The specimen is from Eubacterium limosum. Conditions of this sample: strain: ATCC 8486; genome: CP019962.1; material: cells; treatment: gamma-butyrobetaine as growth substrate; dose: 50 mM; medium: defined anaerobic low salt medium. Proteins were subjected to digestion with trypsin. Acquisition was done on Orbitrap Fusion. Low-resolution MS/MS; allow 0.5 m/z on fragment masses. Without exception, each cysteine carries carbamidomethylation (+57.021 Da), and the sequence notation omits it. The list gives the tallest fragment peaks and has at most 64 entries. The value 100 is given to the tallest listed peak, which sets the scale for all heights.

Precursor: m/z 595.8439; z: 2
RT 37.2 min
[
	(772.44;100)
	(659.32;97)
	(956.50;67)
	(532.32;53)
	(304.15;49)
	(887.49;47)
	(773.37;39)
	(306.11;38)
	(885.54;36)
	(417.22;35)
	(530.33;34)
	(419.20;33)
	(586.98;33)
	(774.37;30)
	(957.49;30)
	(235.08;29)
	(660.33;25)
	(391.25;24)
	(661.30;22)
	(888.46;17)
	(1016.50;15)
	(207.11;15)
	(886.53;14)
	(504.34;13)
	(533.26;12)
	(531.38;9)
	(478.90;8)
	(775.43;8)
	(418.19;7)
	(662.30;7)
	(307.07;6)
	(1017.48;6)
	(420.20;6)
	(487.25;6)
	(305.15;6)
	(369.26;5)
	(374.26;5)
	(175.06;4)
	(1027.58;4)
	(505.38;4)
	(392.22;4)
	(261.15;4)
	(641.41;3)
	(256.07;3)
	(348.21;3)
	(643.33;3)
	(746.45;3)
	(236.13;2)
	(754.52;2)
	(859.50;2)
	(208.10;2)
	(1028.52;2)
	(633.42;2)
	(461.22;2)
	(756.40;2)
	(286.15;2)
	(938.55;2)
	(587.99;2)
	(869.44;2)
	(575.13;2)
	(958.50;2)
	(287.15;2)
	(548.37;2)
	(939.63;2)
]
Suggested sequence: YAALLELLER (99%)
Mods: none
Formula: C55H91N13O16
Monoisotopic mass: 1189.6707 Da
Error: +2.2 ppm
Bond coverage: 9 of 9
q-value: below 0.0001
Stretches of unproven order: none
Fragment matches: 175.06 y1 | 304.15 y2 | 417.22 y3 | 530.33 y4 | 659.32 y5 | 772.44 y6 | 885.54 y7 | 956.50 y8 | 478.90 y8^2 | 1027.58 y9 | 235.08 b2 | 306.11 b3 | 419.20 b4 | 532.32 b5 | 887.49 b8 | 1016.50 b9 | 641.41 y5-18 | 754.52 y6-18 | 938.55 y8-18 | 643.33 b6-18 | 756.40 b7-18 | 869.44 b8-18 | 207.11 a2 | 391.25 a4 | 504.34 a5 | 746.45 a7 | 859.50 a8 | 586.98 precursor-18^2 | 418.19 y3 13C | 420.20 b4 13C | 531.38 y4 13C | 533.26 b5 13C | 660.33 y5 13C | 773.37 y6 13C | 886.53 y7 13C | 888.46 b8 13C | 957.49 y8 13C | 1017.48 b9 13C | 1028.52 y9 13C